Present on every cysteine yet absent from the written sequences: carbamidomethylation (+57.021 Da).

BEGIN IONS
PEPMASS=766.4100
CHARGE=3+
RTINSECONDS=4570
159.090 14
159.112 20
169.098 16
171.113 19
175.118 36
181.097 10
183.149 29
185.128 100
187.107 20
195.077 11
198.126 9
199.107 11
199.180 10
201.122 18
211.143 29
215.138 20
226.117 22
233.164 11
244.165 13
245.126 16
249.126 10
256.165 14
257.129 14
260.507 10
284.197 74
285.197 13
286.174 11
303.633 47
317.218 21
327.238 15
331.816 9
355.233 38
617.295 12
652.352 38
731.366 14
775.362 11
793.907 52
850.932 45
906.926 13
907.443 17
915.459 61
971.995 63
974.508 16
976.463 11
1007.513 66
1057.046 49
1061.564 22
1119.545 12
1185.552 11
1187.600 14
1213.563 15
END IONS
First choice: AIVAIENPADVSVISSRNTGQR
P(correct): 0.90
Formula: C96H165N31O34; Calculated mass: 2296.2135 Da; Mass error: -2.3 ppm; Share of listed intensity explained: 60%; Bond coverage: 8 of 21; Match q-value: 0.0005
Peak annotations: 159.112 [internal VS-CO] | 169.098 [internal PA] | 171.113 [internal VA] | 175.118 [y1] | 185.128 [b2] | 187.107 [internal VS] | 201.122 [internal IS] | 284.197 [b3] | 286.174 [internal VSV] | 327.238 [a4] | 355.233 [b4] | 652.352 [y12++] | 793.907 [y15++] | 850.932 [y16++] | 915.459 [y17++] | 971.995 [y18++] | 1007.513 [y19++] | 1057.046 [y20++] | 1187.600 [y11-NH3]

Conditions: The study's record names Caenorhabditis elegans and Homo sapiens. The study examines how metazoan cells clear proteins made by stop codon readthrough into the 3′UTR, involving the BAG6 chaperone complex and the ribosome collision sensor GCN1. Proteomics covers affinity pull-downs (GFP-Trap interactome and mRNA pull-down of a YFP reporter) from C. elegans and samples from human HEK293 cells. Cleaved with trypsin. MS instrument: Q Exactive HF | fragmentation: HCD.